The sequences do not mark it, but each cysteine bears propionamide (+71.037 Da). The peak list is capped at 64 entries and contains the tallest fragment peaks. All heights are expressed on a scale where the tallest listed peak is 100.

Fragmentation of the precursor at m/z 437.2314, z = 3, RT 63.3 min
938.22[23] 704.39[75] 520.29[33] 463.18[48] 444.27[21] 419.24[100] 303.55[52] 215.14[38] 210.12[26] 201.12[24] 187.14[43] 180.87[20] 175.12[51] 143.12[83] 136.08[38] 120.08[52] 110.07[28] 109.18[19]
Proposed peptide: LTPSYDLTPFR [probable]
Modified residues: none; Calculated monoisotopic mass: 1308.6714 Da; Mass error: +0.7 ppm; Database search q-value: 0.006; Species: Bos taurus
Assigned peaks:
- 419.24: y3
- 120.08: immonium F
- 175.12: y1
- 463.18: internal PSYD
- 187.14: a2
- 215.14: b2
- 136.08: immonium Y
- 520.29: y4
- 210.12: y3^2

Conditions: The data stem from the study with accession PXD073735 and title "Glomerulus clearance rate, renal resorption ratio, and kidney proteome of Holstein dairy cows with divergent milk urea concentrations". Derived from Bos taurus. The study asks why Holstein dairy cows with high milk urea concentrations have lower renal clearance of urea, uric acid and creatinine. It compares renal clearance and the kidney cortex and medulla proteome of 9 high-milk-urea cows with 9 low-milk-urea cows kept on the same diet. Sample conditions: strain: German Holstein; material: kidney cortex and medulla; medium: total mixed ration, 15% crude protein. Protease used: trypsin. Acquisition was done on Q Exactive HF.